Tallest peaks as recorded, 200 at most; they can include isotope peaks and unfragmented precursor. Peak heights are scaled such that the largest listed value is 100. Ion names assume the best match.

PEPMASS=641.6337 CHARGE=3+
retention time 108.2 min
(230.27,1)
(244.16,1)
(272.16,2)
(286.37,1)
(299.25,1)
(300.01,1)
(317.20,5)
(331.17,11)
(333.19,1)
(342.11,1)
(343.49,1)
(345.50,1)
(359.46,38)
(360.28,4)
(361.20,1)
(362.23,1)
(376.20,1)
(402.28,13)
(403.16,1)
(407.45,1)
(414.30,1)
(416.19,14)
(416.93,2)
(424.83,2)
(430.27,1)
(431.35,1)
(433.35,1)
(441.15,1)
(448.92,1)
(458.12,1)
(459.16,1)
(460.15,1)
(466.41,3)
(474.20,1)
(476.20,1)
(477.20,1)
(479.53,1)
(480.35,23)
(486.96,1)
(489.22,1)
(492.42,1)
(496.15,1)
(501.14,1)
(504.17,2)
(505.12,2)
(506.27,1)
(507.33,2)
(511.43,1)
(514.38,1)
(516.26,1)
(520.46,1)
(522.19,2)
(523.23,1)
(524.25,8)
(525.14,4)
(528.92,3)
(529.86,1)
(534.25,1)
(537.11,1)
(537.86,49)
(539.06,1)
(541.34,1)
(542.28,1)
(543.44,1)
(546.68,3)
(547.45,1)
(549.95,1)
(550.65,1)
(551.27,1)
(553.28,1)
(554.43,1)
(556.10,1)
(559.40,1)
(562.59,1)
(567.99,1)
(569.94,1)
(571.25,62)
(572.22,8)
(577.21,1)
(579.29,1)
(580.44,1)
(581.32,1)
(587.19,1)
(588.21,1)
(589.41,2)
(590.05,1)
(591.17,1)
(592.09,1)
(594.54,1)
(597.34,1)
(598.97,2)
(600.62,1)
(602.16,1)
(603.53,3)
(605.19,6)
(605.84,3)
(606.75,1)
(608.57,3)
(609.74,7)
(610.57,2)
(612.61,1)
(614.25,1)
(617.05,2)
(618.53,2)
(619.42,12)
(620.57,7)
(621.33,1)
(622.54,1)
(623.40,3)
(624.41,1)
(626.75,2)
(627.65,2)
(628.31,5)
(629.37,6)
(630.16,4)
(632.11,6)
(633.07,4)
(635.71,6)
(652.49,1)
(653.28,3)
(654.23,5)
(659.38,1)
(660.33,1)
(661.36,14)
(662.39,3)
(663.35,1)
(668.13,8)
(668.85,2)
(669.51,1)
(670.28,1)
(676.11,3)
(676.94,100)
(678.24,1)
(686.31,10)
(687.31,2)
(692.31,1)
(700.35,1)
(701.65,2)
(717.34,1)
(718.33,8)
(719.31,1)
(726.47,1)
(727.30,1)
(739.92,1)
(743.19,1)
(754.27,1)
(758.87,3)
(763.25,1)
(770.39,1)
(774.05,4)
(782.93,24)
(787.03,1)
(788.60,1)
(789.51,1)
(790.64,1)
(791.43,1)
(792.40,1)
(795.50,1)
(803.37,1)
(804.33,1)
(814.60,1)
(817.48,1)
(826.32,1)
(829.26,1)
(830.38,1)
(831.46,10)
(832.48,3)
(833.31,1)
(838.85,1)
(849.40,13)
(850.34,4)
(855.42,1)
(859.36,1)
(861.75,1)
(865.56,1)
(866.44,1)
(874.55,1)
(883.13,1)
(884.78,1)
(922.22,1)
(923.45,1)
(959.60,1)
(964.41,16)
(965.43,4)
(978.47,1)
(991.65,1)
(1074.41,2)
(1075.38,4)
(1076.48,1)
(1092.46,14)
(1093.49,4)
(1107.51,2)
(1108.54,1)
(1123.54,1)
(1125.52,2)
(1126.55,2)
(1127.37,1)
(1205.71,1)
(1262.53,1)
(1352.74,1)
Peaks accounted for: b9++ = 676.94, y5 = 571.25, b7++ = 537.86, b4++ = 359.46, b11++ = 782.93, b6++ = 480.35, y8 = 964.41, y9 = 1092.46, b5++ or y7-H2O++ = 416.19, b3 = 661.36, y7 = 849.40, b8++ = 619.42, b3++ = 331.17, y6 = 686.31, b5 = 831.46, b4 = 718.33, y5 isotope = 572.22, b2 = 524.25, y8 isotope = 965.43, y7 isotope = 850.34, y9 isotope = 1093.49, y9++ = 546.68, b5 isotope = 832.48, y10++ = 603.53, b3 isotope = 662.39, y6 isotope = 687.31, b4 isotope = 719.31
Sequence: (tmt)-MYHGIQDYDPDSPR - 0.99
Mods: a TMT 6/10/11-plex tag on the N-terminus; Molecular formula: C81[13C]4H124N21[15N]O27S; From protein: Phytanoyl-CoA dioxygenase, peroxisomal (Phyh, P57093); Protein's organism: Rattus norvegicus; Measured neutral mass: 1921.879 Da

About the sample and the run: Taxon: Rattus norvegicus. Sample details: strain: Han Wistar (RjHan:WI); time: 12 weeks on diet; diet: CDAA and CSAA animals mixed in one TMT plex. Protein cleavage by trypsin. Fragmentation by CID; spectra measured on Orbitrap Fusion Lumos. Low-resolution MS/MS; allow 0.5 m/z on fragment masses.